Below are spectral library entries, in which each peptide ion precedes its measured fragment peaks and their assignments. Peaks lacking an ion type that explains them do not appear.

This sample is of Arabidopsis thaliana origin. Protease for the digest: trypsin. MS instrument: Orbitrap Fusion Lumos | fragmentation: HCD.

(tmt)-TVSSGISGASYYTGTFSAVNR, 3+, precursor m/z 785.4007
136.075(92) = Imm-Y
175.119(14) = y1
230.170(40) = cleaved tag
289.161(15) = y2
430.286(11) = b2
459.266(16) = y4
546.298(29) = y5
661.370(90) = b5
693.365(27) = y6
746.458(19) = a6
774.453(71) = b6
794.411(21) = y7
851.434(91) = y8
861.485(40) = b7
918.505(32) = b8
934.471(15) = y9-H2O
952.481(100) = y9
989.543(31) = b9
1058.563(71) = b10-H2O
1076.572(41) = b10
1097.532(19) = y10-H2O
1115.542(87) = y10
1221.624(13) = b11-H2O
1239.635(17) = b11
1278.605(19) = y11
1365.635(23) = y12
P(correct): 99%